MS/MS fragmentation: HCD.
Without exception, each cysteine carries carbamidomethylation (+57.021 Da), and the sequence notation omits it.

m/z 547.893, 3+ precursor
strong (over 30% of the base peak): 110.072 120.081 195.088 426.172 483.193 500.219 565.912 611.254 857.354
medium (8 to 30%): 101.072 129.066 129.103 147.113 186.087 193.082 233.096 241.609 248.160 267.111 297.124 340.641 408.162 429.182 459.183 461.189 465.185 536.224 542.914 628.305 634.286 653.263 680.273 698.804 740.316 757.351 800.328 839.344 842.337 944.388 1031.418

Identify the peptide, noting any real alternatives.
1) HGSGSGQSSGFGHHESS (99%)

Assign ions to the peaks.
y2 193.082; y4 459.183; y6 653.263; y7 800.328; y8 857.354; y8++ 429.182; y9 944.388; y10 1031.418; b2 195.088; b5 426.172; b6 483.193; b7 611.254; b10 842.337; y8-H2O 839.344; b5-H2O 408.162; b6-H2O 465.185; b6-H2O++ 233.096; b7-H2O++ 297.124; b8-H2O 680.273; b8-H2O++ 340.641; internal-GQ 186.087; internal-HE 267.111; internal-GHHE 461.189; Q immonium 101.072; H immonium 110.072; F immonium 120.081

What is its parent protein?
Hornerin (HRNR, Q86YZ3), residues 1391 to 1407.

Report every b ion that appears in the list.
b2, b5, b6, b7 and b10.

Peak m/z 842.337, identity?
You are looking at b10 at m/z 842.337, which corresponds to the first 10 residues (HGSGSGQSSG), charge 1+.

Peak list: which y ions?
y2, y4, y6, y7, y8, y9 and y10.